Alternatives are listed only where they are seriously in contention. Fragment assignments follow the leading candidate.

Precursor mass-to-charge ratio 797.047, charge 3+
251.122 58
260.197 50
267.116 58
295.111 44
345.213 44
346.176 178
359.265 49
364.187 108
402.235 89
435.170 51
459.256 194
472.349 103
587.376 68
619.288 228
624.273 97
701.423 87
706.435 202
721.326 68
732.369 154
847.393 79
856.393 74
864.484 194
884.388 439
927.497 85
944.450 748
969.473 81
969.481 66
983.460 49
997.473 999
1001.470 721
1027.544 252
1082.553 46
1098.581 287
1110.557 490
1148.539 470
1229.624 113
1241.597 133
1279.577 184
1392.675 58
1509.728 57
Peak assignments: y4 at 402.235, y5 at 459.256, y6 at 619.288, b6 at 624.273, b7 at 721.326, y7 at 732.369, y8 at 847.393, a8 at 856.393, b8 at 884.388, y9 at 944.450, a9 at 969.481, y10-H2O at 983.460, b9 at 997.473, y10 at 1001.470, b10 at 1110.557, y11 at 1148.539, b11 at 1241.597, y12 at 1279.577, y13 at 1392.675
Proposed sequence: NLHGDSPYLIMFGPDIC[Carbamidomethyl]GPGTK
Confidence: very strong
Alternative assignments: none close
Mods: carbamidomethylation on C17
Formula: C106H161N27O32S2
From protein: Calreticulin (NEMVEDRAFT_v1g61368, A7RK57)
Position in protein: 92-113
Observed mass: 2388.119 Da

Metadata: The analysed material came from Nematostella vectensis. Proteins were cut into peptides with trypsin. What were the spectra measured on? Q Exactive. Peaks come from MaxQuant's processed lists, in which most multiply charged fragments are given as 1+.